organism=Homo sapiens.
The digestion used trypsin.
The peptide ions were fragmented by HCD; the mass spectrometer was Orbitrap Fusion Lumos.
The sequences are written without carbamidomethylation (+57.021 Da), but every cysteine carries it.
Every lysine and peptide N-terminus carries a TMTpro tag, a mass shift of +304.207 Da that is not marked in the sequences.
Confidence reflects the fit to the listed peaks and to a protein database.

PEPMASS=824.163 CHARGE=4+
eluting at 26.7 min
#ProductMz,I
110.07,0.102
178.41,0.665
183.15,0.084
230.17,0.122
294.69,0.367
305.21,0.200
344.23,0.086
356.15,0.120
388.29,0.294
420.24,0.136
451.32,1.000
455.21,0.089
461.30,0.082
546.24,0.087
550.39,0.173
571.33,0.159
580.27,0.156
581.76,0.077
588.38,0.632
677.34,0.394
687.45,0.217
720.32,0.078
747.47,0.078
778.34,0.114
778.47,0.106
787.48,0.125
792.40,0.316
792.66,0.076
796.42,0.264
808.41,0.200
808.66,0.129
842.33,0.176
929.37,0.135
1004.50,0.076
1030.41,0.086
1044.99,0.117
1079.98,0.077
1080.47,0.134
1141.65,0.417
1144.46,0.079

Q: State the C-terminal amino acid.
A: Residue: lysine (K).

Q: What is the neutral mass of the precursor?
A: (m/z − 1.00728) × 4 = 3292.623 Da.

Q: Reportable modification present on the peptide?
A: Yes: oxidation on M3 and oxidation on M8.

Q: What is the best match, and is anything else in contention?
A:
* CDM[+15.9949]DSTNM[+15.9949]DSNLKPEEVVHK: 0.98

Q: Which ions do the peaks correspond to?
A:
| m/z | ion |
|---|---|
| 451.32 | y1 +K |
| 588.38 | y2 +H |
| 294.69 | y2²⁺ |
| 687.45 | y3 +V |
| 344.23 | y3²⁺ |
| 1141.65 | y7 |
| 571.33 | y7²⁺ |
| 787.48 | y8²⁺ +K |
| 580.27 | b2 +CD |
| 842.33 | b4 +M[+15.9949]D |
| 929.37 | b5 +S |
| 1030.41 | b6 +T |
| 1144.46 | b7 +N |
| 778.47 | y8-H2O²⁺ |
| 778.34 | b4-CH4SO |
| 356.15 | int PEE |
| 455.21 | int PEEV |
| 747.47 | int SNLK |
| 110.07 | imm. H |
| 305.21 | whole tag |

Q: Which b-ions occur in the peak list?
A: b2, b4, b5, b6 and b7.

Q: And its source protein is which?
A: Biorientation of chromosomes in cell division protein 1-like 1 (BOD1L1, Q8NFC6), residues 876 to 895.

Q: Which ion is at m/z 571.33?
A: For m/z 571.33, the assignment is y7²⁺: the last 7 residues (PEEVVHK), charge 2+.